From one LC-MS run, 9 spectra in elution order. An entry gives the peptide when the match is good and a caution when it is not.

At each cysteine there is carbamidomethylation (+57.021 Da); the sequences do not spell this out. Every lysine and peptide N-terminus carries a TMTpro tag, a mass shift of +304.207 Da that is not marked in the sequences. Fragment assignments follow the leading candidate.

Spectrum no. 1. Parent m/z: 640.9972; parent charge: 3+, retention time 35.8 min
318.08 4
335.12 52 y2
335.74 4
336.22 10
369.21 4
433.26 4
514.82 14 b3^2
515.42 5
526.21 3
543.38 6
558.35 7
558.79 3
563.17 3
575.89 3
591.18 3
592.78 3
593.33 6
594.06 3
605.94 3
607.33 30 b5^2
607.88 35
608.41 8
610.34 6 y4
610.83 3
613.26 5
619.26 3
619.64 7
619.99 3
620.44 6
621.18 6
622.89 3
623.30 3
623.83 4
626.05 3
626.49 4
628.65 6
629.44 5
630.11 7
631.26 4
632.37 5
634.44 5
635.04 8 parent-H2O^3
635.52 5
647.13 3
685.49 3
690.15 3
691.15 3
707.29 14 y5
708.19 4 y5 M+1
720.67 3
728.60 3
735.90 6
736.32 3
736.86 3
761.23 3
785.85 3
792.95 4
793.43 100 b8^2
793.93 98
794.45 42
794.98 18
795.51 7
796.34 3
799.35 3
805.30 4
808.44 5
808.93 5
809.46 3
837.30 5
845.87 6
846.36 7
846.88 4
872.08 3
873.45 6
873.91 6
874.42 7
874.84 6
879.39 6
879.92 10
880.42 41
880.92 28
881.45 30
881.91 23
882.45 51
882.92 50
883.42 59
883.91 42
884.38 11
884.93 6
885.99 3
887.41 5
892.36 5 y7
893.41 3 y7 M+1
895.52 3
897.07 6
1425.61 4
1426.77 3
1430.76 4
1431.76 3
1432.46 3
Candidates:
- KQYGQPCDCR with an M+1 precursor [99%]
Modifications: only the fixed ones
Molecular formula: C68[13C]14H132N20[15N]4O24S2
Calculated monoisotopic mass: 1918.9639 Da
Cleavages seen: 4 of 9
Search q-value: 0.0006
Observed mass: 1919.970 Da (M+1 peak)

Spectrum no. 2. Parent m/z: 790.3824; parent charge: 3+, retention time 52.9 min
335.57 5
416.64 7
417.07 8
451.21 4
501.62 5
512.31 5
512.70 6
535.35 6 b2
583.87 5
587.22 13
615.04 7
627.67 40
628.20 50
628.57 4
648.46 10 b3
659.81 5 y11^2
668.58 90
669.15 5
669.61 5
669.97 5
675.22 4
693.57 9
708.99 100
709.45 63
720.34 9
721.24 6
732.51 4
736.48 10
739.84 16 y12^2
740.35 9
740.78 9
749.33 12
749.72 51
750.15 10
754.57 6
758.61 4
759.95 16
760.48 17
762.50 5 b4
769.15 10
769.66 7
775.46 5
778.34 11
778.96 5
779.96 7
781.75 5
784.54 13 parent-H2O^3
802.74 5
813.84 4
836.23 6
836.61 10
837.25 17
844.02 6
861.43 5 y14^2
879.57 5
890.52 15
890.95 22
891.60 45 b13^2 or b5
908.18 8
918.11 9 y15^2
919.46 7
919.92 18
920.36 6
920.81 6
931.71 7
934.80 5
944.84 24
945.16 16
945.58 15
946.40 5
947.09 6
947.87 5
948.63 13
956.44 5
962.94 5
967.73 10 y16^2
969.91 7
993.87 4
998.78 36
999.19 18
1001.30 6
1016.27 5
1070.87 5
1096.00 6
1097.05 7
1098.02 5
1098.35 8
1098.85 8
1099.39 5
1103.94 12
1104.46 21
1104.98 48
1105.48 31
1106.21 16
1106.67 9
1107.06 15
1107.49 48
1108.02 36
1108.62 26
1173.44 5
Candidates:
- MVLNECQGGSCIQRPCR [60%]
Observed mass: 2368.125 Da

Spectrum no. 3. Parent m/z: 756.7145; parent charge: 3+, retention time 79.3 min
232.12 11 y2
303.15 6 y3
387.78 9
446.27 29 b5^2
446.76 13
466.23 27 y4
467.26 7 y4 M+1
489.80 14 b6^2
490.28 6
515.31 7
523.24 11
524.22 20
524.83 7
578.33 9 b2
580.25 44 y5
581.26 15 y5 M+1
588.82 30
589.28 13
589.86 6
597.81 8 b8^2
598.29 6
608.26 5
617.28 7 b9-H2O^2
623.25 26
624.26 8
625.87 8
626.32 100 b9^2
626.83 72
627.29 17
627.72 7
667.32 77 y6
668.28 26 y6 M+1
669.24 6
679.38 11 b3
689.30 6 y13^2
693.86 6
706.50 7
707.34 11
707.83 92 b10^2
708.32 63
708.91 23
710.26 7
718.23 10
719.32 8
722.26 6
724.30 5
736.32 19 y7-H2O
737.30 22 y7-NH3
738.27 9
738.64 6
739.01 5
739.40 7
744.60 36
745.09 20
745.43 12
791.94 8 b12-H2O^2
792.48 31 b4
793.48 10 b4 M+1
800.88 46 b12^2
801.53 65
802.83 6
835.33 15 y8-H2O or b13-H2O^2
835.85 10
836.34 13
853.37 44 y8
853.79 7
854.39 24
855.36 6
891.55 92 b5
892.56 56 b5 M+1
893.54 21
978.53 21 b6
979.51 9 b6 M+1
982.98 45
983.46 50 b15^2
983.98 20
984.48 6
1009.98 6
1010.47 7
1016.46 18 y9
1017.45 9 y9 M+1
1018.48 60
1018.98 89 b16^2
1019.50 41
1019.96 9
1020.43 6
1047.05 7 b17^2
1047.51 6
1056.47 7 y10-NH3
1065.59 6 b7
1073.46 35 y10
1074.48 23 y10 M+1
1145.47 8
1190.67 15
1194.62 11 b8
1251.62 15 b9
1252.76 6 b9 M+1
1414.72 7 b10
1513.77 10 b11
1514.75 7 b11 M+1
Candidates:
- CITLVSSEGYVSSNYAGR with an M+1 precursor [99%]
Modifications: only the fixed ones
Molecular formula: C91[13C]7H156N24[15N]2O33S
Calculated monoisotopic mass: 2266.1224 Da
Cleavages seen: 16 of 17
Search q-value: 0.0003
Protein: Polymeric immunoglobulin receptor (PIGR, F6WY82)
Observed mass: 2267.122 Da (M+1 peak)

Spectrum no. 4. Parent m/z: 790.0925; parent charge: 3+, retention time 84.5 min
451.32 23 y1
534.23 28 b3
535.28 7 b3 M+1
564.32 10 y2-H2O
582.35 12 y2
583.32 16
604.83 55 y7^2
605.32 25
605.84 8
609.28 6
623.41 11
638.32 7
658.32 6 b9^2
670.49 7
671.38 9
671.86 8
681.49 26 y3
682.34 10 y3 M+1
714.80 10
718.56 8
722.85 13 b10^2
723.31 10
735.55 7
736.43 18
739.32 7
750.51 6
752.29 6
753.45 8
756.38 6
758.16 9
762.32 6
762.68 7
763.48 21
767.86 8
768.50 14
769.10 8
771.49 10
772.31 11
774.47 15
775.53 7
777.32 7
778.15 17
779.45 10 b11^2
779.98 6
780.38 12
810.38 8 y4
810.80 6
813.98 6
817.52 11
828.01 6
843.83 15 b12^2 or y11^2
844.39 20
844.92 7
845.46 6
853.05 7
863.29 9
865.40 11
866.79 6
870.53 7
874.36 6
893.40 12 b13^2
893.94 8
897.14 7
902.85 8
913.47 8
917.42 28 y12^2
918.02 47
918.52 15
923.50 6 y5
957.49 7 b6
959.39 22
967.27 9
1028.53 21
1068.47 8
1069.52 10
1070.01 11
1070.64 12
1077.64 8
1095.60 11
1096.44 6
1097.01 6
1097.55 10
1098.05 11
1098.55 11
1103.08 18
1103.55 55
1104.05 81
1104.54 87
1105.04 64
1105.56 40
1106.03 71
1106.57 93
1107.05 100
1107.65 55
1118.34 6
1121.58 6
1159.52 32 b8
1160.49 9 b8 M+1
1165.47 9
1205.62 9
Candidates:
- GGDFLYSDREIEVMK with an M+1 precursor [85%]
Modifications: only the fixed ones
Molecular formula: C93[13C]14H169N21[15N]4O32S
Calculated monoisotopic mass: 2366.2437 Da
Cleavages seen: 9 of 14
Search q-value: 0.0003
Observed mass: 2367.256 Da (M+1 peak)

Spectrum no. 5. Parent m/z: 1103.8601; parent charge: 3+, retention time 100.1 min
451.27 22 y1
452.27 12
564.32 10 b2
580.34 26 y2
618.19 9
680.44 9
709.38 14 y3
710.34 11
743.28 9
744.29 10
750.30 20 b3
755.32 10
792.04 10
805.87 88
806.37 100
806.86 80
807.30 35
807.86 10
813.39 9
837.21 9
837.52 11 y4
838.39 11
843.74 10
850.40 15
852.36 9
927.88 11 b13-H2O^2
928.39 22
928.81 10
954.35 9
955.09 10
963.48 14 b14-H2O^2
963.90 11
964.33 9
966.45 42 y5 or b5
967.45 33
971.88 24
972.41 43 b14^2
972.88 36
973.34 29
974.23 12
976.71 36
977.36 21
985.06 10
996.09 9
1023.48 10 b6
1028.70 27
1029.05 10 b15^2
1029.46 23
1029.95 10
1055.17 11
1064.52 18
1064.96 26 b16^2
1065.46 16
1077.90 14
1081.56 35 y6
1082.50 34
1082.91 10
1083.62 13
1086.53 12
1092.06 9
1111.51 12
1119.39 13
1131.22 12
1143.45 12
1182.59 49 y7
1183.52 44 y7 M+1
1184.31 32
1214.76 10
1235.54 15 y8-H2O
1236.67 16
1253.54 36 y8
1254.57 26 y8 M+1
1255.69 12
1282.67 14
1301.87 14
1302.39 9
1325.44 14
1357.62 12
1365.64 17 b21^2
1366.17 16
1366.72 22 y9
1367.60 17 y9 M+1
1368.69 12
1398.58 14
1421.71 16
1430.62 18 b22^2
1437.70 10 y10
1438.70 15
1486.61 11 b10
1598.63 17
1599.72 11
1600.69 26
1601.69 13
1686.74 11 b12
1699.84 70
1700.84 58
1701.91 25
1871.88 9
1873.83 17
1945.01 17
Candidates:
- CVWDTGSSQ[+0.9840]CISWALATDEQEEK [40%]
- CVWDTGSSQCISWALATDEQEEK with an M+1 precursor [20%]
- CVWDTGSSQCISWALATDEQ[+0.9840]EEK [20%]
Observed mass: 3308.558 Da

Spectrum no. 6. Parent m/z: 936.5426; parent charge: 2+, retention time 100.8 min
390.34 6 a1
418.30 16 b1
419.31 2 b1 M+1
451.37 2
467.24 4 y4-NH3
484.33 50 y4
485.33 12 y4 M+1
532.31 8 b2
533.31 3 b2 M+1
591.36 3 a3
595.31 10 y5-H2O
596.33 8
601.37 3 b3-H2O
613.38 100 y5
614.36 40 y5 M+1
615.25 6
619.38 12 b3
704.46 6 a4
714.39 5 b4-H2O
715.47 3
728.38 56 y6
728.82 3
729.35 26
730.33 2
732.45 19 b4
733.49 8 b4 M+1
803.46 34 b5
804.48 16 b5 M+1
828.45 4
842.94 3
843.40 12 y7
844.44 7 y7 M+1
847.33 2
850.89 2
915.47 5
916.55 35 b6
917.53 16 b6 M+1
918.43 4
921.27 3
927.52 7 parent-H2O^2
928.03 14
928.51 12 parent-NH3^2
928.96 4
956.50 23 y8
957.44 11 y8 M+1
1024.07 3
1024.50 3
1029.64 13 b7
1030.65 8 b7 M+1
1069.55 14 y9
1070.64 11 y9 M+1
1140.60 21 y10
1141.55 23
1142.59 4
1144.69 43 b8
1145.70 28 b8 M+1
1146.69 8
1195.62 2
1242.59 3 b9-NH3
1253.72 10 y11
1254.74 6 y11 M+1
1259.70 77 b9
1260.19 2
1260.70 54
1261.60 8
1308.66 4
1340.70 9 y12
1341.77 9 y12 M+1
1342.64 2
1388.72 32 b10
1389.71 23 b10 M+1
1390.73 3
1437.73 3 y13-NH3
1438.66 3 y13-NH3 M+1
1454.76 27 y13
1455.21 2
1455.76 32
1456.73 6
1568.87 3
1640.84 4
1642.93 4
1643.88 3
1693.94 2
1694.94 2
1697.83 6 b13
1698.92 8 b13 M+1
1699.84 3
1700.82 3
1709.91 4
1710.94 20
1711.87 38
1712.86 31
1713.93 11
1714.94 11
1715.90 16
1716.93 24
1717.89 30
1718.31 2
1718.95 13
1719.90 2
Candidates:
- INSLAILDDEPVIR [99%]
Modifications: only the fixed ones
Molecular formula: C77[13C]7H143N19[15N]2O26
Calculated monoisotopic mass: 1871.0689 Da
Cleavages seen: 11 of 13
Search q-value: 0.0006
Observed mass: 1871.071 Da
Cleavage: one end was not made by the enzyme

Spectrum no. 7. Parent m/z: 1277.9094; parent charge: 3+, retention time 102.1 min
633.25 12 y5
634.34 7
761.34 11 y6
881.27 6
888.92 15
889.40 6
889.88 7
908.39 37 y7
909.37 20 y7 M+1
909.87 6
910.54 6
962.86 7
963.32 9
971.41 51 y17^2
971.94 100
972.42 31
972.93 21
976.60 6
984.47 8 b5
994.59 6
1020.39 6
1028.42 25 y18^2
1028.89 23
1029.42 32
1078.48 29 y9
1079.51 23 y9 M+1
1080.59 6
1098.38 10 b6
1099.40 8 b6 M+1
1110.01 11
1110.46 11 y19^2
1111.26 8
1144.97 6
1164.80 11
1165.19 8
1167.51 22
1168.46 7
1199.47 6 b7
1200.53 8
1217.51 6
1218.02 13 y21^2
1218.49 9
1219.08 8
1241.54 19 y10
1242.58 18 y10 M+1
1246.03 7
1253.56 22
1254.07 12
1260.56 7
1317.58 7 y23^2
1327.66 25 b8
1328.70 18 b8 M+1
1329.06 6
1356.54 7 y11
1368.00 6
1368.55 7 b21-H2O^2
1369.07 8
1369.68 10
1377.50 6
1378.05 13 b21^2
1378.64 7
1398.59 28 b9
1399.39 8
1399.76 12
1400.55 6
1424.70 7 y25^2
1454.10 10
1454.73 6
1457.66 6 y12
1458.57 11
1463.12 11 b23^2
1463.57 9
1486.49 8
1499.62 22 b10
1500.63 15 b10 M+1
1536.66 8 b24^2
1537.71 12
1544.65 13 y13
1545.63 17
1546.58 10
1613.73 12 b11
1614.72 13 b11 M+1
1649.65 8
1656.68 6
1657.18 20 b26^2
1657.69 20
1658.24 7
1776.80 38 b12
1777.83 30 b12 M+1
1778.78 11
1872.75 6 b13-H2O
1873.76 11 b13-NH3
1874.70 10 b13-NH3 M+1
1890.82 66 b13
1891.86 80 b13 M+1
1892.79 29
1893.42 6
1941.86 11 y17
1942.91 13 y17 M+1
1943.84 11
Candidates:
- WESNYNTQATNYNPGDQSTDYGIFQINSHY [99%]
Modifications: only the fixed ones
Molecular formula: C163[13C]7H236N42[15N]2O58
Calculated monoisotopic mass: 3830.7046 Da
Cleavages seen: 18 of 29
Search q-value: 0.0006
Protein: Lysozyme C (LYZ, P30201)
Observed mass: 3830.706 Da
Cleavage: one end was not made by the enzyme

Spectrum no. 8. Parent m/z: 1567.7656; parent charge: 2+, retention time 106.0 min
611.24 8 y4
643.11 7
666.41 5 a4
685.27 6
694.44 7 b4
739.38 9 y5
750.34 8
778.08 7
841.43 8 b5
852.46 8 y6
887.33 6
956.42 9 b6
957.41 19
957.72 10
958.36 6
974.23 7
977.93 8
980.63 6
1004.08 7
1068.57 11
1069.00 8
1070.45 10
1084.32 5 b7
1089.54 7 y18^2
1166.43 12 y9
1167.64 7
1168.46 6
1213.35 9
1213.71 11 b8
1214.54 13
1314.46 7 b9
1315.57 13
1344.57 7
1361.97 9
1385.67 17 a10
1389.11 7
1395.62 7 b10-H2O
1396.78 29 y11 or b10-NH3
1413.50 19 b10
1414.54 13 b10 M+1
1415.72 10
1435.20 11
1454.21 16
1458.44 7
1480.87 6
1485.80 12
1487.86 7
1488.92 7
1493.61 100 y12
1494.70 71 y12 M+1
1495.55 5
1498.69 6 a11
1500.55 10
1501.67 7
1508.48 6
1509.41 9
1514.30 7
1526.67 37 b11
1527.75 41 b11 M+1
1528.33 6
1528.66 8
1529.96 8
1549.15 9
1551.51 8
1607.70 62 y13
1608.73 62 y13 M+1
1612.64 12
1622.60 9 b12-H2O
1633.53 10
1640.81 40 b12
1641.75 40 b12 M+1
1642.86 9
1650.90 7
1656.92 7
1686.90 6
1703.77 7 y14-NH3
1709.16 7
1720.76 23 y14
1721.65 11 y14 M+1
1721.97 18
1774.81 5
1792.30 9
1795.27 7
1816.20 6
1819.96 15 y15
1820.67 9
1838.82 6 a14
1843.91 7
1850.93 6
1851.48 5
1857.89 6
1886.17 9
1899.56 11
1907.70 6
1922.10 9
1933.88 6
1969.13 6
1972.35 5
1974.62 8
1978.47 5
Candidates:
- GAFNFDQETVINPETGEQIQSWYR with an M+1 precursor [90%]
Modifications: only the fixed ones
Molecular formula: C134[13C]7H206N34[15N]2O45
Calculated monoisotopic mass: 3132.5113 Da
Cleavages seen: 13 of 23
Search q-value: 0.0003
Protein: Dipeptidyl peptidase 3 (DPP3, G7NC55)
Observed mass: 3133.517 Da (M+1 peak)

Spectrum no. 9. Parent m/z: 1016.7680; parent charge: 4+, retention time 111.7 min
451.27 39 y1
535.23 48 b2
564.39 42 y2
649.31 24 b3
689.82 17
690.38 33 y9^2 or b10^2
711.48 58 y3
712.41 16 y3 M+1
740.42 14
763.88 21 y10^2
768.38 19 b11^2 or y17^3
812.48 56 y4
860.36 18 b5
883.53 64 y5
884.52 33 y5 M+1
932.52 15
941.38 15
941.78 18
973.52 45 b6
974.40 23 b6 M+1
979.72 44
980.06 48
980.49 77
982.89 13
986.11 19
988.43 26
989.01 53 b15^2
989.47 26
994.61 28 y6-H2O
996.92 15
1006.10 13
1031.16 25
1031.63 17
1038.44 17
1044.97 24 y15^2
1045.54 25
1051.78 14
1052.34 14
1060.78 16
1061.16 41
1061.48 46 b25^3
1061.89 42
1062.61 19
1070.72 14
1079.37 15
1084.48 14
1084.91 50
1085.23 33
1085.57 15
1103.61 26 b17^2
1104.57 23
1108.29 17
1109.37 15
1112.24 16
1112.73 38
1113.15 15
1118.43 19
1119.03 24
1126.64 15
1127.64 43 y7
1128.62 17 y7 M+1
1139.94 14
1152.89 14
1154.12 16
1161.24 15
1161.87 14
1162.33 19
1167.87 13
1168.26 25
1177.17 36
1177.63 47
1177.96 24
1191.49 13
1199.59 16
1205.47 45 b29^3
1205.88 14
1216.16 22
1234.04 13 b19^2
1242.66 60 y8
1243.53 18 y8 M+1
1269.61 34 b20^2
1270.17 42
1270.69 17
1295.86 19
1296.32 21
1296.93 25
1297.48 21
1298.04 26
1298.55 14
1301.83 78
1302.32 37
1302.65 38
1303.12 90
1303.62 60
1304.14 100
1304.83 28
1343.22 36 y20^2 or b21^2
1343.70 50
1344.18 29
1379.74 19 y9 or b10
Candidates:
- DDNPNLPPLVRPEVDVMCTAFHDN[+0.9840]EATFLK [80%]
- DDNPNLPPLVRPEVDVMCTAFHDNEATFLK with an M+1 precursor [10%]
Either deamidation, or the instrument picked a heavier isotope.
Observed mass: 4063.043 Da

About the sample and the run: The origin of the sample is Macaca mulatta. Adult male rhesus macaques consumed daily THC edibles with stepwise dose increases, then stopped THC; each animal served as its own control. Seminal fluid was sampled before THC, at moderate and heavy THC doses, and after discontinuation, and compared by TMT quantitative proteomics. Experimental condition: run type: fraction series; material: seminal fluid; mixed conditions: pre-THC, moderate THC, heavy THC and post-discontinuation samples plus pooled reference. Proteins were proteolysed with trypsin. The instrument was Orbitrap Fusion. Fragment tolerance: 0.5 m/z.